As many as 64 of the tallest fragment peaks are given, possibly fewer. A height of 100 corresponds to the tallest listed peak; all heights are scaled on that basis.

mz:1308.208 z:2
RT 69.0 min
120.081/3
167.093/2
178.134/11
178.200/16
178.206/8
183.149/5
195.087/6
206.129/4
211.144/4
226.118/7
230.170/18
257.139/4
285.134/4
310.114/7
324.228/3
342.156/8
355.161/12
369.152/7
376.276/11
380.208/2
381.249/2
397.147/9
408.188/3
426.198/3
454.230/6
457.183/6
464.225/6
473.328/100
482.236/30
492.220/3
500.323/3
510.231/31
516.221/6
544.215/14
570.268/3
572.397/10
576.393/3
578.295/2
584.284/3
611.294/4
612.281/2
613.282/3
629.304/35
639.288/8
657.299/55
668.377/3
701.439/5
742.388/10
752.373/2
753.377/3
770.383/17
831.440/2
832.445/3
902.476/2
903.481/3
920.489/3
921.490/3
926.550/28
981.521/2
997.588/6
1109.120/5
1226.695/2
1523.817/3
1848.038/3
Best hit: LSDGHFIPILGFGTYAPQEVPK[TMT6plex]
Est. probability: 90%
Runners-up: none found
Modifications: a TMT 6/10/11-plex tag on K22; Elemental formula: C121[13C]4H188N27[15N]O33; Monoisotopic mass: 2614.3998 Da; Cleavages seen: 9 of 21; Source protein: Estradiol 17 beta-dehydrogenase 5 (Akr1c6, P70694); Protein positions: 10-31; Residues whose order the peaks leave open: L1-H5, P8-Y15, P17-Q18
Fragment assignments:
120.081	Imm-F
167.093	GH-CO internal
183.149	IP-CO internal
195.087	GH internal
211.144	IP internal
226.118	PQ internal
230.170	whole tag
257.139	HF-CO internal
285.134	HF internal
310.114	DGH internal
324.228	IPI internal
342.156	GHF internal
355.161	b4-H2O
376.276	y1
381.249	PILG internal
397.147	SDGH internal
426.198	APQE internal
454.230	PQEV internal
457.183	DGHF internal
473.328	y2
482.236	a5
492.220	b5-H2O
510.231	b5
572.397	y3
629.304	a6
639.288	b6-H2O
657.299	b6
701.439	y4
742.388	a7
752.373	b7-H2O
770.383	b7
926.550	y6
997.588	y7

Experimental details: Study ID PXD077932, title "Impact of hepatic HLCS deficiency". Species sampled: Mus musculus. The proteins had been digested by trypsin. Mass spectrometer: Orbitrap Fusion Lumos. Fragmentation method: HCD.